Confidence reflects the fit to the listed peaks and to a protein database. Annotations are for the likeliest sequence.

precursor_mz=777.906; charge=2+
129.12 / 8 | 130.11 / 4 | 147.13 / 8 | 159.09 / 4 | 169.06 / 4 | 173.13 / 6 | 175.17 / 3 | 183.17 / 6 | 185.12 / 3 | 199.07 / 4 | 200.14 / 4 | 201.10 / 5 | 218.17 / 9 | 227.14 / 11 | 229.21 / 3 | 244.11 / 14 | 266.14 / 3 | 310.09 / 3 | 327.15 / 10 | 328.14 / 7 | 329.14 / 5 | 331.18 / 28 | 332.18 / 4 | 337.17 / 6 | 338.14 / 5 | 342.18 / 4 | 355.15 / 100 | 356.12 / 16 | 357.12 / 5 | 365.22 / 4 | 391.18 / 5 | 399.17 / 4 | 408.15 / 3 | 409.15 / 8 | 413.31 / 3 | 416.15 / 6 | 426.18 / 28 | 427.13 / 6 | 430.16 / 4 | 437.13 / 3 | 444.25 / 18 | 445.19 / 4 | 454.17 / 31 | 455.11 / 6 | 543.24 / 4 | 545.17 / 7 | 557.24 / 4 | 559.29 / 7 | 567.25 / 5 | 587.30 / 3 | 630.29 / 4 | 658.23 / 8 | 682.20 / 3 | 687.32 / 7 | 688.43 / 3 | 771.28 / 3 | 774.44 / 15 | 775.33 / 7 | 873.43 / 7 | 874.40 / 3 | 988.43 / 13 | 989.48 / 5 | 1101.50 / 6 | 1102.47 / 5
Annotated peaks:
m/z 147.13: y1 +K
m/z 218.17: y2 +A
m/z 331.18: y3 +L
m/z 444.25: y4 +I
m/z 559.29: y5 +D
m/z 630.29: y6 +A
m/z 687.32: y7 +G
m/z 774.44: y8 +S
m/z 873.43: y9 +V
m/z 988.43: y10 +D
m/z 1101.50: y11 +L
m/z 227.14: b2 +[-17.0265]-QD
m/z 355.15: b3 +Q
m/z 454.17: b4 +V
m/z 567.25: b5 +L
m/z 682.20: b6 +D
m/z 129.12: y1-H2O
m/z 200.14: y2-H2O
m/z 201.10: y2-NH3
m/z 337.17: b3-H2O
m/z 437.13: b4-NH3
m/z 199.07: a2
m/z 327.15: a3
m/z 426.18: a4
m/z 356.12: b3 isotope
m/z 445.19: y4 isotope
m/z 455.11: b4 isotope
m/z 688.43: y7 isotope
m/z 775.33: y8 isotope
m/z 874.40: y9 isotope
m/z 989.48: y10 isotope
m/z 1102.47: y11 isotope
Best candidate: [-17.0265]-QDQVLDVSGADILAK
Posterior probability: 0.99
Other contenders: nothing close
PTMs: ammonia loss on the N-terminus; Formula: C67H111N17O25; Calculated monoisotopic mass: 1553.7937 Da; Backbone bonds with an ion: 13 of 14; Protein match: Monoacylglycerol lipase ABHD6 (Abhd6, Q8R2Y0); Protein positions: 277-291; Taxon: Mus musculus; Precursor neutral mass: 1553.797 Da; Order not shown by the fragments: Q1-D2

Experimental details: The sample was obtained from Mus musculus. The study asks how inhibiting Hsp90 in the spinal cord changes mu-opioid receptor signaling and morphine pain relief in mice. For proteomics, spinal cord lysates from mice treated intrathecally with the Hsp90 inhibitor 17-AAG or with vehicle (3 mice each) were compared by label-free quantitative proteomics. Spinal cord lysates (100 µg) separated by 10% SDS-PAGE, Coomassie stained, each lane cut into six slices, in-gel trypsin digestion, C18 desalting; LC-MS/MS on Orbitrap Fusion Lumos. Recorded for this sample: material: spinal cord lysate; extract: SDS-PAGE gel slice, in-gel trypsin digest. The mass spectrometer used for acquisition was Orbitrap Fusion Lumos. Fragment m/z values are accurate only to about 0.5.